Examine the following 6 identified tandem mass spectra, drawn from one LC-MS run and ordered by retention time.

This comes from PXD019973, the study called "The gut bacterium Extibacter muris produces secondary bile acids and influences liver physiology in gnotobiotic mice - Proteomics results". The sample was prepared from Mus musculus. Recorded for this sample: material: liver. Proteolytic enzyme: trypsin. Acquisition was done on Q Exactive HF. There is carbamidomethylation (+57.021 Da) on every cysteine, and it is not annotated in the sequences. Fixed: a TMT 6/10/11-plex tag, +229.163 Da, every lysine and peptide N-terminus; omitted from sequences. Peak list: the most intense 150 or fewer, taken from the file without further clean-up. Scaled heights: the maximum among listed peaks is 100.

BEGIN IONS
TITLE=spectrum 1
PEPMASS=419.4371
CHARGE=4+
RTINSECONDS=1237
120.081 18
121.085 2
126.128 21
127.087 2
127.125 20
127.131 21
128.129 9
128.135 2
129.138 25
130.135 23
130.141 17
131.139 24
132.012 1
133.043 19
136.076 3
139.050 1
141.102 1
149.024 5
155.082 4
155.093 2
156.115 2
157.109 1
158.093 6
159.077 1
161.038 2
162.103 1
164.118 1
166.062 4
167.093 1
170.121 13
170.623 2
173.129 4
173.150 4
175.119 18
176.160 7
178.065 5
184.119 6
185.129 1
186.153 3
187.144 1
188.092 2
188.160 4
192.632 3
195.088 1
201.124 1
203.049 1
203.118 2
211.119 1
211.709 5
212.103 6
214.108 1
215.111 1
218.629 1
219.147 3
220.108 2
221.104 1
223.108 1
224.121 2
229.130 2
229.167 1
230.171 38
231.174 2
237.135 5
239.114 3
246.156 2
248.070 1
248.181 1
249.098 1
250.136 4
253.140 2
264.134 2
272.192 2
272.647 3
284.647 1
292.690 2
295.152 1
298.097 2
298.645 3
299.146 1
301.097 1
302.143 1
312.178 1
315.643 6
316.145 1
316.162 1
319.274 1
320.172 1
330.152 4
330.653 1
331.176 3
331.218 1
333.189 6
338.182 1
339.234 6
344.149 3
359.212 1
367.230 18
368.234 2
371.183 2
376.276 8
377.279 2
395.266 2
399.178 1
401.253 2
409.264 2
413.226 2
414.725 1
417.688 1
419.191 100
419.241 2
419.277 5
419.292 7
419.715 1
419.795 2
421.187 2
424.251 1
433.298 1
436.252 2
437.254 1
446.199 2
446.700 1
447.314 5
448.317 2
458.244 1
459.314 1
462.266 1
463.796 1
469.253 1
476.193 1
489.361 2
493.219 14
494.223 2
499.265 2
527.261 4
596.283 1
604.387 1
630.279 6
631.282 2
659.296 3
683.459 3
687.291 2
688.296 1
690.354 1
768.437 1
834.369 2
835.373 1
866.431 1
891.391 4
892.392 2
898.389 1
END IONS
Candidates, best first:
1. HCCPGGFHCSAR | confident, 99%
Monoisotopic mass: 1673.7176 Da
Identified fragments:
mz,ion
175.119,y1
246.156,y2
333.189,y3
493.219,y4
630.279,y5
315.643,y5++
834.369,y7
417.688,y7++
891.391,y8
446.199,y8++
330.152,y9+++
367.230,b1
184.119,b1++
527.261,b2
264.134,b2++
687.291,b3
344.149,b3++
421.187,b5++
898.389,b6
157.109,y1-H2O
158.093,y1-NH3
229.130,y2-NH3
316.162,y3-NH3
476.193,y4-NH3
339.234,a1
499.265,a2
659.296,a3
212.103,int PGG
399.178,int GGFH
120.081,Imm-F
133.043,Imm-C(cam)
230.171,cleaved tag
126.128,tag reporter
127.125,tag reporter
127.131,tag reporter
128.129,tag reporter
128.135,tag reporter
129.138,tag reporter
130.135,tag reporter
130.141,tag reporter
131.139,tag reporter
121.085,Imm-F 13C
231.174,cleaved tag 13C
316.145,y5++ 13C
368.234,b1 13C
446.700,y8++ 13C
494.223,y4 13C
631.282,y5 13C
688.296,b3 13C
835.373,y7 13C
892.392,y8 13C

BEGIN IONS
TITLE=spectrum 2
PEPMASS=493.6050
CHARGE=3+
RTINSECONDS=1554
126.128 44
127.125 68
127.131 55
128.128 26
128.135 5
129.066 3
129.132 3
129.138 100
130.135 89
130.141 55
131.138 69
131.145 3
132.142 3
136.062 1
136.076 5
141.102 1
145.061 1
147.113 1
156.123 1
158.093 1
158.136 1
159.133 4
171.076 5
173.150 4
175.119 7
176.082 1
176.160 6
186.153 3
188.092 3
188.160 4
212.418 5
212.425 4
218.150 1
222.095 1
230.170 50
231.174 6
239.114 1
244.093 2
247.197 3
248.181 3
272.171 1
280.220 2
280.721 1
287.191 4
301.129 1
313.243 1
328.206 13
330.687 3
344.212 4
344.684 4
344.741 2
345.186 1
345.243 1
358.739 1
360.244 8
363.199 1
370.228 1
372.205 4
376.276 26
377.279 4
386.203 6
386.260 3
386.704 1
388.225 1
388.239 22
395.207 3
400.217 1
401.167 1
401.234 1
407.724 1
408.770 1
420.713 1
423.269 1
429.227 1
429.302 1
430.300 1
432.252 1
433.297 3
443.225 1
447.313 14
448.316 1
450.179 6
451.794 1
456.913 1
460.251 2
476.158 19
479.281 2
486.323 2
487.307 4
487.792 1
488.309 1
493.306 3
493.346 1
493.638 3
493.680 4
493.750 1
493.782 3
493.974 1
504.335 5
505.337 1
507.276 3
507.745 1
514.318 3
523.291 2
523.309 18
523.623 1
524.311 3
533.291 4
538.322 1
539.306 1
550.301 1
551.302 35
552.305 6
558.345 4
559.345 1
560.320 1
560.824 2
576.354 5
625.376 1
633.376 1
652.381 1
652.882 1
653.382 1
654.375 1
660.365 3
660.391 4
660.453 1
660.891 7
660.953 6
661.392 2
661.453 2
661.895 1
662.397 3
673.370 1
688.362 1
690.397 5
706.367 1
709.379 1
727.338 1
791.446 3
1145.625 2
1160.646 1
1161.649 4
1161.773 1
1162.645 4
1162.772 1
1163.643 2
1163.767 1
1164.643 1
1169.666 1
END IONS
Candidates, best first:
1. GTYHTNEAK | confident, 99%
Monoisotopic mass: 1477.7931 Da
Identified fragments:
mz,ion
376.276,y1
447.313,y2
576.354,y3
690.397,y4
791.446,y5
287.191,b1
388.239,b2
551.302,b3
688.362,b4
344.684,b4++
395.207,b5++
429.302,y2-H2O
558.345,y3-H2O
673.370,y4-NH3
370.228,b2-H2O
533.291,b3-H2O
386.203,b5-H2O++
443.225,b6-H2O++
507.745,b7-H2O++
360.244,a2
523.309,a3
660.365,a4
136.076,Imm-Y
230.170,cleaved tag
126.128,tag reporter
127.125,tag reporter
127.131,tag reporter
128.128,tag reporter
128.135,tag reporter
129.132,tag reporter
129.138,tag reporter
130.135,tag reporter
130.141,tag reporter
131.138,tag reporter
131.145,tag reporter
132.142,tag reporter 13C
231.174,cleaved tag 13C
345.186,b4++ 13C
377.279,y1 13C
386.704,b5-H2O++ 13C
448.316,y2 13C
524.311,a3 13C
552.305,b3 13C
559.345,y3-H2O 13C

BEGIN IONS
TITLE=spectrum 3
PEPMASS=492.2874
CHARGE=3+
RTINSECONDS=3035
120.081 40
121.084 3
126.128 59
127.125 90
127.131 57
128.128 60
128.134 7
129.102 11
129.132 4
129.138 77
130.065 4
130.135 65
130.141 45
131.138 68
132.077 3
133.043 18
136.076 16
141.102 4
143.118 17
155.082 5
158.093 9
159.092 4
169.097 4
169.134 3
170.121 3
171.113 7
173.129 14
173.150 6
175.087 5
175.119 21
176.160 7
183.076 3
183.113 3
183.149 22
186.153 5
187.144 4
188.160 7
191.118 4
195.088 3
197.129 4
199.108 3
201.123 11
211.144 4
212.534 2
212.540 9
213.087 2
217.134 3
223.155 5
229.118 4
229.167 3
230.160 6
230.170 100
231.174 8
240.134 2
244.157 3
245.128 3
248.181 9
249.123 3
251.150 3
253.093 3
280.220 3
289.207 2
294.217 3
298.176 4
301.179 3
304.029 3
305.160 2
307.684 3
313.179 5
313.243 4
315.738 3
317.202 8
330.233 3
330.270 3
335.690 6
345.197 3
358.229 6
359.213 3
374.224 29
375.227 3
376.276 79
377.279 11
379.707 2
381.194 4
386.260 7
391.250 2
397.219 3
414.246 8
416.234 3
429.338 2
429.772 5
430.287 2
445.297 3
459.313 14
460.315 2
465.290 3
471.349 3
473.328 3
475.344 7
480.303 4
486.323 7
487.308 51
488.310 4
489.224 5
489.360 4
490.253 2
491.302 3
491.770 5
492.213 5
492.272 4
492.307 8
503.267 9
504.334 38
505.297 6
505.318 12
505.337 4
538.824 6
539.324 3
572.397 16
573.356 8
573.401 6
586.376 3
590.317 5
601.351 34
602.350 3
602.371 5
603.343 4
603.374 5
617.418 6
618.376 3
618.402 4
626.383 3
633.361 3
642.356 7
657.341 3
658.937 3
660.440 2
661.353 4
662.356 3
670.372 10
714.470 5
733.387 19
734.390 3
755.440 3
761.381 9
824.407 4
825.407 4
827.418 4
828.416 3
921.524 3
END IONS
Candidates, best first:
1. SGINCPIQK | confident, 99%
Monoisotopic mass: 1473.8379 Da
Identified fragments:
mz,ion
376.276,y1
504.334,y2
617.418,y3
714.470,y4
317.202,b1
374.224,b2
487.308,b3
601.351,b4
761.381,b5
486.323,y2-H2O
244.157,y2-NH3++
289.207,a1
459.313,a3
573.356,a4
733.387,a5
133.043,Imm-C(cam)
230.170,cleaved tag
126.128,tag reporter
127.125,tag reporter
127.131,tag reporter
128.128,tag reporter
128.134,tag reporter
129.132,tag reporter
129.138,tag reporter
130.135,tag reporter
130.141,tag reporter
131.138,tag reporter
231.174,cleaved tag 13C
375.227,b2 13C
377.279,y1 13C
460.315,a3 13C
488.310,b3 13C
505.337,y2 13C
602.350,b4 13C
734.390,a5 13C

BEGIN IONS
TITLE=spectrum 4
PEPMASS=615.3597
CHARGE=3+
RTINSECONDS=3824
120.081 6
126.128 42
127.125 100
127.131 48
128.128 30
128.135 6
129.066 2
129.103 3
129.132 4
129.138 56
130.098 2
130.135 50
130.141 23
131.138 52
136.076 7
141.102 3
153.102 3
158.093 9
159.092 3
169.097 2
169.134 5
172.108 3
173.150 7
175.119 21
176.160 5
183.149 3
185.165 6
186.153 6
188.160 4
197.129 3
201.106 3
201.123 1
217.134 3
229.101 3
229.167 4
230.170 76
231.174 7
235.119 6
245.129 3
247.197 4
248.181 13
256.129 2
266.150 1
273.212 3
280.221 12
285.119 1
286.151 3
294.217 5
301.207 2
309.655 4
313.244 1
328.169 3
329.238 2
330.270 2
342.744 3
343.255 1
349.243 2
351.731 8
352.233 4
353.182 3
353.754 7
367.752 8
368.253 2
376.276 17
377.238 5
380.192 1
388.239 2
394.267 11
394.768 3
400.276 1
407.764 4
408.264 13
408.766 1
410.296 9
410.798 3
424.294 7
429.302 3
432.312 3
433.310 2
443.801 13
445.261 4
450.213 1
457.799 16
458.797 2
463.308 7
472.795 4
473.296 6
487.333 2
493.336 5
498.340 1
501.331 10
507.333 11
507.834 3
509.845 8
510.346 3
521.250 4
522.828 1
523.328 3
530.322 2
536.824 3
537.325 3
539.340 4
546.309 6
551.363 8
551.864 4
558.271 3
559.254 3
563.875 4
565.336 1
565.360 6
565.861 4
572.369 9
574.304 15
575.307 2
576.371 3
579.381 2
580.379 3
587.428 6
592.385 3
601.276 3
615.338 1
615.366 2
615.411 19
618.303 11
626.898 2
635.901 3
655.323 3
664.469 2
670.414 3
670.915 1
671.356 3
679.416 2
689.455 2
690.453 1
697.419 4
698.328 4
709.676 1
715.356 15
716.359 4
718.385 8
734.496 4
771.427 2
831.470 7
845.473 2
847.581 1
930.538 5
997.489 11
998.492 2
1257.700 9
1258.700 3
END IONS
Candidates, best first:
1. FKLPGQPPASMGR | confident, 99%
Monoisotopic mass: 1843.0544 Da
Identified fragments:
mz,ion
175.119,y1
450.213,y4
521.250,y5
618.303,y6
309.655,y6++
715.356,y7
997.489,y10
377.238,b1
734.496,b2
367.752,b2++
847.581,b3
424.294,b3++
501.331,b5++
565.360,b6++
158.093,y1-NH3
601.276,y6-NH3
698.328,y7-NH3
349.243,a1
256.129,int PAS
266.150,int PPA
353.182,int PPAS
380.192,int PGQP
120.081,Imm-F
230.170,cleaved tag
126.128,tag reporter
127.125,tag reporter
127.131,tag reporter
128.128,tag reporter
128.135,tag reporter
129.132,tag reporter
129.138,tag reporter
130.135,tag reporter
130.141,tag reporter
131.138,tag reporter
231.174,cleaved tag 13C
368.253,b2++ 13C
565.861,b6++ 13C
716.359,y7 13C
998.492,y10 13C
Apparently also in the isolation window: KPMVVLGSSALQR/3 at m/z 615.38, with y7 718.385, y8 831.470, y9 930.538, y12 1257.700

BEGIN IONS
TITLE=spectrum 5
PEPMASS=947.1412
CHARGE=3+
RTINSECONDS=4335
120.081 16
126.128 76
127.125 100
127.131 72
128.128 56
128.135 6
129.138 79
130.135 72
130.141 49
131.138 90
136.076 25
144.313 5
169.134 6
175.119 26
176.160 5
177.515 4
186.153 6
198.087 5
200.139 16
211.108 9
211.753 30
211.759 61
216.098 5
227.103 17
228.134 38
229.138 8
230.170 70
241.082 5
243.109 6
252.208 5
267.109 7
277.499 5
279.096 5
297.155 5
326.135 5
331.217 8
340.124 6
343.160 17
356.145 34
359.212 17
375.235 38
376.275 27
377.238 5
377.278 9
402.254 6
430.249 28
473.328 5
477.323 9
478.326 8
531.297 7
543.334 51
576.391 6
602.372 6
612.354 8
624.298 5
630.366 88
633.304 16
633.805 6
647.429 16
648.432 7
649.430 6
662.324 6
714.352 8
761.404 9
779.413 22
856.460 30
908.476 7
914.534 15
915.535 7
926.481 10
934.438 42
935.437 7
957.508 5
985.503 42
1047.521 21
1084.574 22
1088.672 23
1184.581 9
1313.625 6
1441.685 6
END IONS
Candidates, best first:
1. EALSPEEVQSVQEHLGYHSDSLR | confident, 99%
Monoisotopic mass: 2838.3987 Da
Identified fragments:
mz,ion
175.119,y1
375.235,y3
714.352,y6
934.438,y8
1047.521,y9
1184.581,y10
1313.625,y11
1441.685,y12
359.212,b1
430.249,b2
543.334,b3
630.366,b4
856.460,b6
985.503,b7
1084.574,b8
612.354,b4-H2O
331.217,a1
402.254,a2
602.372,a4
957.508,a7
198.087,int QS-H2O
200.139,int VQ-CO
216.098,int QS
227.103,int PE
228.134,int VQ
267.109,int EH
340.124,int HSD
356.145,int PEE
136.076,Imm-Y
230.170,cleaved tag
126.128,tag reporter
127.125,tag reporter
127.131,tag reporter
128.128,tag reporter
128.135,tag reporter
129.138,tag reporter
130.135,tag reporter
130.141,tag reporter
131.138,tag reporter
229.138,int VQ 13C
935.437,y8 13C

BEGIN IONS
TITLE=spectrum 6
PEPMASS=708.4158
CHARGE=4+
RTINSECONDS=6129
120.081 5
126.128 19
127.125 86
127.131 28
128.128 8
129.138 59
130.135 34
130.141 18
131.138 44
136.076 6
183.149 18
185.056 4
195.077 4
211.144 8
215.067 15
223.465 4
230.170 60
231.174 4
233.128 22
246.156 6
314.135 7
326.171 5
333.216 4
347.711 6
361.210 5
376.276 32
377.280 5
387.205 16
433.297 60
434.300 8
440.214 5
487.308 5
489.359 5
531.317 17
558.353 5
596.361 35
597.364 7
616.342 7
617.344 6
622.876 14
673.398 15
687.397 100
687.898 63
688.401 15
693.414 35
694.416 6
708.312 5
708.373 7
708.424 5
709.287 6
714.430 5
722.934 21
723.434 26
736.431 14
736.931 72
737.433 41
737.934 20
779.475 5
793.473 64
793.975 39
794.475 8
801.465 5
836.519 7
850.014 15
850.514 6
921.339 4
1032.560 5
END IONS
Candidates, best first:
1. MGLINKEEVLLPLDNPYGK | confident, 99%
Monoisotopic mass: 2829.6283 Da
Identified fragments:
mz,ion
376.276,y1
433.297,y2
596.361,y3
693.414,y4
361.210,b1
531.317,b3
558.353,b6++
622.876,b7++
687.397,b8++
736.931,b9++
793.473,b10++
850.014,b11++
333.216,a1
183.149,int LP-CO
211.144,int LP
326.171,int PLD
440.214,int PLDN
487.308,int KE
714.430,int INKE
136.076,Imm-Y
230.170,cleaved tag
126.128,tag reporter
127.125,tag reporter
127.131,tag reporter
128.128,tag reporter
129.138,tag reporter
130.135,tag reporter
130.141,tag reporter
131.138,tag reporter
231.174,cleaved tag 13C
377.280,y1 13C
434.300,y2 13C
597.364,y3 13C
687.898,b8++ 13C
688.401,b8++ 13C2
694.416,y4 13C
737.433,b9++ 13C
737.934,b9++ 13C2
793.975,b10++ 13C
794.475,b10++ 13C2
850.514,b11++ 13C